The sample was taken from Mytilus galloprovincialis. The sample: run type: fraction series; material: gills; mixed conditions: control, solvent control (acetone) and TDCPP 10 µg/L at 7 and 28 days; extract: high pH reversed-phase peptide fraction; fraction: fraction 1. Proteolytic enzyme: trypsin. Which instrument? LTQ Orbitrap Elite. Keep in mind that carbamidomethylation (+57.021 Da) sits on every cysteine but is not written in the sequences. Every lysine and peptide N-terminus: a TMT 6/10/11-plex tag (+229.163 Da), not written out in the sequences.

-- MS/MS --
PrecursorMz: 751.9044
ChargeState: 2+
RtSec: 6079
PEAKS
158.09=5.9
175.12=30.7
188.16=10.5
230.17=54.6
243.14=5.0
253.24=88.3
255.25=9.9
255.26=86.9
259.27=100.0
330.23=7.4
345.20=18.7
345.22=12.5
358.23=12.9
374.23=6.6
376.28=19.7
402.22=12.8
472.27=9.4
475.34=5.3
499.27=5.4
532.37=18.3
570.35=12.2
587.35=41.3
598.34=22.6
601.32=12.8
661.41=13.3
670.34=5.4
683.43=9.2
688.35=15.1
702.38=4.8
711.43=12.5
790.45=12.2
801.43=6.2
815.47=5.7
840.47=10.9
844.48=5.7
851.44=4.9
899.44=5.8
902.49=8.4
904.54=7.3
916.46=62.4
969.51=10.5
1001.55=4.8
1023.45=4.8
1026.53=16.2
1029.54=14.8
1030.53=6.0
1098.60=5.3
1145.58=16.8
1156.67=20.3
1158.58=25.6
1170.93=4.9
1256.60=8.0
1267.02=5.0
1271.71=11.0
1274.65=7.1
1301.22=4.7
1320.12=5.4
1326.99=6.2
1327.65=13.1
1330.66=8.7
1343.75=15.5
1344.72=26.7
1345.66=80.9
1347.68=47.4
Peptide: QNESLDLEAVR, near certain, 99%
Modifications: only the fixed ones
Calculated monoisotopic mass: 1501.7939 Da
Mass error: +0.2 ppm
Matched intensity: 31%
Bonds covered: 9 of 10
Precursor neutral mass: 1501.794 Da
Interpreted peaks:
mz,ion
158.09,y1-NH3
175.12,y1
230.17,cleaved tag
330.23,a1
345.22,y3
358.23,b1
472.27,b2
587.35,y5
601.32,b3
670.34,b4-H2O
688.35,b4
702.38,y6
801.43,b5
815.47,y7
899.44,b6-NH3
902.49,y8
916.46,b6
1001.55,a7
1029.54,b7
1145.58,y10
1158.58,b8